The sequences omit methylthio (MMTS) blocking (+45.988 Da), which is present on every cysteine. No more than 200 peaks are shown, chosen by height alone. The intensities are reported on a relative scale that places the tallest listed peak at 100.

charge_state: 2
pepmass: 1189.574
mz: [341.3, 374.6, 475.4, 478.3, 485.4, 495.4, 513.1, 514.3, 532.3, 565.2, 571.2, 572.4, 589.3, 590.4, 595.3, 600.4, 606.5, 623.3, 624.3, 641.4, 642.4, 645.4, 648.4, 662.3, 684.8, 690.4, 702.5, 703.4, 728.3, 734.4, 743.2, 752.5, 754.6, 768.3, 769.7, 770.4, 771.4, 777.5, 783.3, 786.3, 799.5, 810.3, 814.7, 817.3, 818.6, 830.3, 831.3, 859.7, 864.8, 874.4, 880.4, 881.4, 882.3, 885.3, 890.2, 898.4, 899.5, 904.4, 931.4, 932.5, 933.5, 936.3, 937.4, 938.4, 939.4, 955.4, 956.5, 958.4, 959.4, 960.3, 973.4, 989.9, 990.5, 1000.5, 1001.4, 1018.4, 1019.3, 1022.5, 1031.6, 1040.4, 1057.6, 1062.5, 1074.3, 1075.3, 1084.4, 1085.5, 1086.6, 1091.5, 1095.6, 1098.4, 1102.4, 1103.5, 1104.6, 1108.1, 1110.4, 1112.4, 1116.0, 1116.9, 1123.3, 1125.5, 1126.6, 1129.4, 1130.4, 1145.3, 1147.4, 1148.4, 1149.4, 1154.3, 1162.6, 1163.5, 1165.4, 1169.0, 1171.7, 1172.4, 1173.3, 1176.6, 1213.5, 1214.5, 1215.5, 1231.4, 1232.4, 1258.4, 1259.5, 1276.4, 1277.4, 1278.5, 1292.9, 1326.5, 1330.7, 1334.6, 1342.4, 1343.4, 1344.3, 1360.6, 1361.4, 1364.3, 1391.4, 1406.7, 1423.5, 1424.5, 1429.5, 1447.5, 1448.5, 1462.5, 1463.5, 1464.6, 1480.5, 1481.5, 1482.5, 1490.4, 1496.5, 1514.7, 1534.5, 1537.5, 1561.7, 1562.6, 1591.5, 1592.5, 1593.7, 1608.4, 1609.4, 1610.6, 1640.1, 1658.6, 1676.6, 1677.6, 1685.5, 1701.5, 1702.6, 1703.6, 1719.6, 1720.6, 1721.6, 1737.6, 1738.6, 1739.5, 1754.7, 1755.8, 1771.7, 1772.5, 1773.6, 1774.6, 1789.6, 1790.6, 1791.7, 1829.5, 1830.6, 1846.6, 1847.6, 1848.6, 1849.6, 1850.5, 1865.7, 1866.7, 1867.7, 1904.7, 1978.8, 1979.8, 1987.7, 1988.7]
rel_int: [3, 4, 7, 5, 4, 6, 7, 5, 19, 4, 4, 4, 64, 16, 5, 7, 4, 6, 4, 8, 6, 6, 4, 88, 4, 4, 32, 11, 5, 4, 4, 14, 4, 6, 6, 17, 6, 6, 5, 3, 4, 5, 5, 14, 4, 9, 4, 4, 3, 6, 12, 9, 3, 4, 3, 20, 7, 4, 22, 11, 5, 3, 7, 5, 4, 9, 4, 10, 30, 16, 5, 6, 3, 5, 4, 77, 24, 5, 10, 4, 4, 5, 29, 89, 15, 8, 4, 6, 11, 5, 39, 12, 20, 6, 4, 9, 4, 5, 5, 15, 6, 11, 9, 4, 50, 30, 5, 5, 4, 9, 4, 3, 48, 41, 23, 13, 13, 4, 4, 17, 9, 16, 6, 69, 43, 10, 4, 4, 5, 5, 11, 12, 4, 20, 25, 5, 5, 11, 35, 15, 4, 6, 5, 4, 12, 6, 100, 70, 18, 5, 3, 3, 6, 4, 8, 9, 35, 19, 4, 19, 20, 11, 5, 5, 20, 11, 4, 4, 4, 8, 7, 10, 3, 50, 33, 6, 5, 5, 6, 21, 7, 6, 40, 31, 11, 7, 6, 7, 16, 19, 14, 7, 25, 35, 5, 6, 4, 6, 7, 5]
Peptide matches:
1) GLQTLQEQGFEESNDIGGTGVAK, 0.99
Molecular formula: C100H160N28O39 | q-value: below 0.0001 | Protein: Ig-like domain-containing protein (BEMITA_LOCUS2981, A0A9P0EZN3) | Residues: 96-118 | Observed mass: 2377.133 Da
Peak labels: 513.1 = b5; 571.2 = y7-H2O; 589.3 = y7; 590.4 = y7 isotope; 623.3 = b6-H2O; 702.5 = y8; 703.4 = y8 isotope; 817.3 = y9; 880.4 = b8-H2O; 898.4 = b8; 899.5 = b8 isotope; 931.4 = y10; 932.5 = y10 isotope; 937.4 = b9-H2O; 955.4 = b9; 956.5 = b9 isotope; 1000.5 = y11-H2O; 1018.4 = y11; 1019.3 = y11 isotope; 1084.4 = b10-H2O; 1102.4 = b10; 1103.5 = b10 isotope; 1104.6 = y21++; 1129.4 = y12-H2O; 1147.4 = y12; 1148.4 = y12 isotope; 1213.5 = b11-H2O; 1231.4 = b11; 1232.4 = b11 isotope; 1276.4 = y13; 1277.4 = y13 isotope; 1342.4 = b12-H2O; 1343.4 = b12-NH3; 1344.3 = b12-NH3 isotope; 1360.6 = b12; 1423.5 = y14; 1424.5 = y14 isotope; 1429.5 = b13-H2O; 1447.5 = b13; 1448.5 = b13 isotope; 1462.5 = y15-H2O; 1463.5 = y15-NH3; 1464.6 = y15-NH3 isotope; 1480.5 = y15; 1481.5 = y15 isotope; 1561.7 = b14; 1562.6 = b14 isotope; 1658.6 = b15-H2O; 1676.6 = b15; 1677.6 = b15 isotope; 1719.6 = y17-H2O; 1737.6 = y17; 1738.6 = y17 isotope; 1771.7 = b16-H2O; 1789.6 = b16; 1790.6 = b16 isotope; 1865.7 = y18; 1866.7 = y18 isotope; 1978.8 = y19; 1987.7 = b19-NH3; 1988.7 = b19-NH3 isotope

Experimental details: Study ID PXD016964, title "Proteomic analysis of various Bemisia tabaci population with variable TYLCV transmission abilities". Derived from Bemisia tabaci. Recorded for this sample: material: whole adult insects; medium: cotton seedlings. Digestion was done with trypsin. Data were collected on LTQ Orbitrap Velos. Fragments were measured at unit resolution, so match them within 0.5 m/z.